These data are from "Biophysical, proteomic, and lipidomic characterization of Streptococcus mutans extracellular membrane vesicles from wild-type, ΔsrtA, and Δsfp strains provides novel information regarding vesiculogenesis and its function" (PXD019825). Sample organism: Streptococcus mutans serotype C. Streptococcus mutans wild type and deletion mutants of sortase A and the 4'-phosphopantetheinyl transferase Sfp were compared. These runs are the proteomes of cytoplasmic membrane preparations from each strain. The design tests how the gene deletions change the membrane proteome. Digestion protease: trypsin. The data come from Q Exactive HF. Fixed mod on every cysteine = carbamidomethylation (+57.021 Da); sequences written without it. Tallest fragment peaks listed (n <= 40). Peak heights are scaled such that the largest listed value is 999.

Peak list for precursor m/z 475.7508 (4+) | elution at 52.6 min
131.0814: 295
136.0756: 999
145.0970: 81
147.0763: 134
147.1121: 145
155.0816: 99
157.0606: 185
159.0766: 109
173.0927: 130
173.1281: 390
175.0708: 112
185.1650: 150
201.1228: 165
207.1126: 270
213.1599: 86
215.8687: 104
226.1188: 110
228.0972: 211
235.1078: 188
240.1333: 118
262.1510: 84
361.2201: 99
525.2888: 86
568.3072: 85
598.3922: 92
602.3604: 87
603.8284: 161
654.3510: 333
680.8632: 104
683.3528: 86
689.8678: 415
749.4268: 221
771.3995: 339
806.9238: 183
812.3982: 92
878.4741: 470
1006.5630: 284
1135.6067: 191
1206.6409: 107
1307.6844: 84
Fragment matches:
* 131.0814 = internal-SA-CO
* 136.0756 = imm Y
* 145.0970 = internal-AT-CO
* 147.0763 = internal-SS-CO
* 147.1121 = y1
* 155.0816 = internal-AT-H2O
* 157.0606 = internal-SS-H2O
* 159.0766 = internal-SA
* 173.0927 = internal-AT
* 173.1281 = a2
* 175.0708 = internal-SS
* 201.1228 = b2
* 207.1126 = internal-AY-CO
* 235.1078 = internal-AY
* 568.3072 = y9++
* 602.3604 = y5
* 603.8284 = y10++
* 654.3510 = y11++
* 680.8632 = y12-H2O++
* 689.8678 = y12++
* 749.4268 = y6
* 771.3995 = y13++
* 806.9238 = y14++
* 878.4741 = y7
* 1006.5630 = y8
* 1135.6067 = y9
* 1206.6409 = y10
* 1307.6844 = y11
Assignment: LSSAYATAEKEFLRGEK - 99%
Modifications: none
Molecular formula: C84H134N22O28
Calculated mass: 1898.9738 Da
Precursor mass error: +0.2 ppm
Share of listed intensity explained: 83%
Bonds covered: 12 of 16
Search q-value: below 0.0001
Measured neutral mass: 1898.974 Da